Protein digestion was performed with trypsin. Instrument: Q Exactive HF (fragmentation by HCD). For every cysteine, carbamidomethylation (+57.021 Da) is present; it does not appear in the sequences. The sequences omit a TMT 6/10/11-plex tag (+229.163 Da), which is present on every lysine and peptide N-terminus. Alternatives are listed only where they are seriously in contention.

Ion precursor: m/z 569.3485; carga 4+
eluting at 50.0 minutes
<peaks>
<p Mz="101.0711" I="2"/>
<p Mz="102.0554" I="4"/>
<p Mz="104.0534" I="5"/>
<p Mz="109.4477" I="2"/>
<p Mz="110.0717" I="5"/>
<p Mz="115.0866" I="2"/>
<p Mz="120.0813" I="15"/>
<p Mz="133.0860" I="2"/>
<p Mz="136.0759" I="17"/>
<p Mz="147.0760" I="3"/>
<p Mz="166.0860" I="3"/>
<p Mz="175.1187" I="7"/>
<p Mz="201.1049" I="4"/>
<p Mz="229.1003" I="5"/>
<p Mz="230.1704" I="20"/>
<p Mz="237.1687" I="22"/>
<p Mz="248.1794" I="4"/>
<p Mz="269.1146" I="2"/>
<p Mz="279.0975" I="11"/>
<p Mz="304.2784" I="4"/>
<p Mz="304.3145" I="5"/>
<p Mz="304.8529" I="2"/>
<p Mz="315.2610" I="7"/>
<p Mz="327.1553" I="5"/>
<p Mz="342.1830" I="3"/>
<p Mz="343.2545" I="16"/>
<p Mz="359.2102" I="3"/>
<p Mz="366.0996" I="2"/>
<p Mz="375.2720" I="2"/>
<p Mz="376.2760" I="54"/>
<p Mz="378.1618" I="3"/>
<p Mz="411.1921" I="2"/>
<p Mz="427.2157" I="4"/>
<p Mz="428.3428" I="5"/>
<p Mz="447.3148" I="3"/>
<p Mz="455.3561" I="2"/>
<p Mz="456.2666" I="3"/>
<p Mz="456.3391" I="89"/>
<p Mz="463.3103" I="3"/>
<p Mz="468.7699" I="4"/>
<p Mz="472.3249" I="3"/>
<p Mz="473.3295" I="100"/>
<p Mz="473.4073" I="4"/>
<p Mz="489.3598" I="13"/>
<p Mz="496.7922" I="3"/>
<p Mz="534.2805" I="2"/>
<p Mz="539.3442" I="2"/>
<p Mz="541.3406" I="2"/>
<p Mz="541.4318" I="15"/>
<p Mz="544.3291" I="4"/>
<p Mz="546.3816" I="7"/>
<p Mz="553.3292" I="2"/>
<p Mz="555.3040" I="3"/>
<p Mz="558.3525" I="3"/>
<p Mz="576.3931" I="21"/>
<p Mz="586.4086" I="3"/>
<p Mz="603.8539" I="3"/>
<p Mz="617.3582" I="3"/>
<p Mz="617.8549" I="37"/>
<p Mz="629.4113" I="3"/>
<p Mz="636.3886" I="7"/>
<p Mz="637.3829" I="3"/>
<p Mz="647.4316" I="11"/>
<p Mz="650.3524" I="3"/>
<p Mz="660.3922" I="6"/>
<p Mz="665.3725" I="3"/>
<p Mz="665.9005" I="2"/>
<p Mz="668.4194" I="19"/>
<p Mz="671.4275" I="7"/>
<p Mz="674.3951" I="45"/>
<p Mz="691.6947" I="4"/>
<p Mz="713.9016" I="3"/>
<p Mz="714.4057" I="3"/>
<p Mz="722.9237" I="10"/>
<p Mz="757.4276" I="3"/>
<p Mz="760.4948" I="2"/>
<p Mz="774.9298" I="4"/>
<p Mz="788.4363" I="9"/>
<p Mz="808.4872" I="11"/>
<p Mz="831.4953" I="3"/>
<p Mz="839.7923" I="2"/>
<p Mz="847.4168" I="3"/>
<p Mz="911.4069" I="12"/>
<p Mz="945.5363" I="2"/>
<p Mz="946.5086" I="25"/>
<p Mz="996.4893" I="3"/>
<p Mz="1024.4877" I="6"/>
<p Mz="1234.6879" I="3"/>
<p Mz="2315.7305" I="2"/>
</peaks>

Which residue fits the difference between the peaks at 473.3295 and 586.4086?
The gap comes to 113.0791. The residue that fits is leucine or isoleucine (L/I), residue mass 113.0841.

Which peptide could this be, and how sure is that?
SVAAIHPSLEIPMLIPK (99%)

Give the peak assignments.
102.0554 -> imm E | 104.0534 -> imm M | 110.0717 -> imm H | 230.1704 -> whole tag | 237.1687 -> y2^2 | 342.1830 -> int. IPM | 376.2760 -> y1 | 427.2157 -> int. PSLE | 473.3295 -> y2 | 496.7922 -> b8^2 | 544.3291 -> b9-18^2 | 553.3292 -> b9^2 | 558.3525 -> b4 | 586.4086 -> y3 | 617.8549 -> b10^2 | 671.4275 -> b5 | 674.3951 -> b11^2 | 722.9237 -> b12^2 | 788.4363 -> b13^2 | 808.4872 -> b6 | 1234.6879 -> b10